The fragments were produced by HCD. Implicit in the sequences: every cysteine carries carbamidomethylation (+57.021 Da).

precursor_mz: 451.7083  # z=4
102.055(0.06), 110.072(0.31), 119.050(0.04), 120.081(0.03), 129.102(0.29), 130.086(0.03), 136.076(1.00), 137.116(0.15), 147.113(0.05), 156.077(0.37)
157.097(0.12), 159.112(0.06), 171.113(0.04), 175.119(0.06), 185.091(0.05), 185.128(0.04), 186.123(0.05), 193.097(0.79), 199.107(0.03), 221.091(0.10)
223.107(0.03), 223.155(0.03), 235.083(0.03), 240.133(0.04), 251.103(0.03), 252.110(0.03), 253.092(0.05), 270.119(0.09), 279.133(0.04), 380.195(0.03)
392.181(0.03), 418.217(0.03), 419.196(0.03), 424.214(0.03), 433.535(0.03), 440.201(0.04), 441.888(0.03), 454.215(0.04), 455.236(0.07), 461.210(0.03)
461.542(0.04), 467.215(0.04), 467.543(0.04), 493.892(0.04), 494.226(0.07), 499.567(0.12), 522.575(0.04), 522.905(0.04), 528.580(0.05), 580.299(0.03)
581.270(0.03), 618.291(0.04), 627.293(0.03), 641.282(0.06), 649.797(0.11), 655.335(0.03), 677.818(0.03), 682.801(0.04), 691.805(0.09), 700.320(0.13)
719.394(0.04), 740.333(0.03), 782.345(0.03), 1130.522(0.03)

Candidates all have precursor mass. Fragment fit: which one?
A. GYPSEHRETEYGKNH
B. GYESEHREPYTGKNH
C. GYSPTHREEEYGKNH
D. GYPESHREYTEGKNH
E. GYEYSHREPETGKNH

Which one? C, GYSPTHREEEYGKNH. Matched ions (b and y): 8 for A, 5 for B, 11 for C, 5 for D and 5 for E.

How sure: 0.99
What each peak is: y1 (156.077), y2 (270.119), y4 (455.236), y9 2+ (581.270), y10 2+ (649.797), y10 3+ (433.535), y11 2+ (700.320), y11 3+ (467.215), y12 3+ (499.567), y13 3+ (528.580), b2 (221.091), y2-H2O (252.110), y2-NH3 (253.092), y10-NH3 2+ (641.282), y11-NH3 2+ (691.805), y12-NH3 2+ (740.333), a2 (193.097), internal-SP-CO (157.097), internal-PT-CO (171.113), internal-SP (185.091), internal-GK (186.123), internal-PT (199.107), internal-YS-CO (223.107), internal-YS (251.103), E immonium (102.055), H immonium (110.072), Y immonium (136.076)